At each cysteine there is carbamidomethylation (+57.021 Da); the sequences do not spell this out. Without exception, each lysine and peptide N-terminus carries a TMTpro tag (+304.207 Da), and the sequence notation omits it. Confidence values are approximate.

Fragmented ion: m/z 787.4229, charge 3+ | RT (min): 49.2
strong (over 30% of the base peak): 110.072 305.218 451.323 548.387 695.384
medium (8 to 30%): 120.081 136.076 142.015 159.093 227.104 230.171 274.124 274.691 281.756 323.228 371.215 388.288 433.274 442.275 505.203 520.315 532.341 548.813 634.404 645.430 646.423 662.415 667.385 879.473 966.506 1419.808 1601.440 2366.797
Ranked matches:
* GWFPSSM[+15.9949]TEEILNPK: 90%
Mods: oxidation on M7
Chemical formula: C95[13C]14H168N20[15N]4O31S
Mass error: +3.8 ppm
Neutral mass: 2359.247 Da
Ion assignments: 695.38 b3, 451.32 y1, 305.22 cleaved tag, 879.47 b5, 120.08 immonium F, 274.69 y2++, 662.42 y3, 966.51 b6, 159.09 immonium W

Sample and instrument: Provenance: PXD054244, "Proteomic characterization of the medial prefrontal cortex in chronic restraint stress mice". Source species: Mus musculus. Experimental condition: material: medial prefrontal cortex. The peptides result from digestion with trypsin. For these measurements the instrument was Orbitrap Fusion Lumos.